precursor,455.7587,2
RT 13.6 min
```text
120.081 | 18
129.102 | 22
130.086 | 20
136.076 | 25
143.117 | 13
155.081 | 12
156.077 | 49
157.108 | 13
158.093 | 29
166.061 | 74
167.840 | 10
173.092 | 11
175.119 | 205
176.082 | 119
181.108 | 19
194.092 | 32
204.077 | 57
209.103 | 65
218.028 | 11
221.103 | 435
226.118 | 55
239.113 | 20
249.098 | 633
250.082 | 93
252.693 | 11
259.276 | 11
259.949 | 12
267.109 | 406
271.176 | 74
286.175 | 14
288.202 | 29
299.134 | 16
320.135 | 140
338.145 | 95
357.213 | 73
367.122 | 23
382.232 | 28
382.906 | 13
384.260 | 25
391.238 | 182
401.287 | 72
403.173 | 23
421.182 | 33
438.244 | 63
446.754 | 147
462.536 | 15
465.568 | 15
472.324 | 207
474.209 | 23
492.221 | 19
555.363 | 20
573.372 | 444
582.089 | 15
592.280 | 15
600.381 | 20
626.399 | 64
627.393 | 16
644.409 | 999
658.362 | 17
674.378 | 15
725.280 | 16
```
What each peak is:
mz,ion
155.081,internal AT-H2O
157.108,y1-H2O
158.093,y1-NH3
173.092,internal AT
175.119,y1
181.108,internal HA-CO
209.103,internal HA
239.113,a2
249.098,b2-H2O
267.109,b2
271.176,y2-NH3
286.175,internal TAL
288.202,y2
320.135,b3-H2O
338.145,b3
357.213,internal ATAL
382.232,y7-H2O++
384.260,y3-NH3
391.238,y7++
401.287,y3
421.182,b4-H2O
446.754,parent-H2O++
472.324,y4
492.221,b5-H2O
555.363,y5-H2O
573.372,y5
626.399,y6-H2O
644.409,y6
Possible peptides:
#1 EHATALIR (confidence 99%)
Modifications: none; Molecular formula: C39H67N13O12; Explained intensity: 75%; Bonds covered: 7 of 7; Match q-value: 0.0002; Order taken from the database: none

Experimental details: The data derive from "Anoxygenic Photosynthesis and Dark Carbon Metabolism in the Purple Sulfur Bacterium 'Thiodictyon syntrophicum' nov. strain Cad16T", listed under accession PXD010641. organism=Candidatus Thiodictyon syntrophicum str. Cad16. Sample conditions: strain: Cad16T; genome: GCA_002813775.1; material: cells from in situ dialysis bag culture; medium: autotrophic Pfennig's medium II; setting: Lake Cadagno chemocline, in situ. Proteolysis: trypsin. The measurements used Q Exactive as the mass spectrometer and HCD for fragmentation.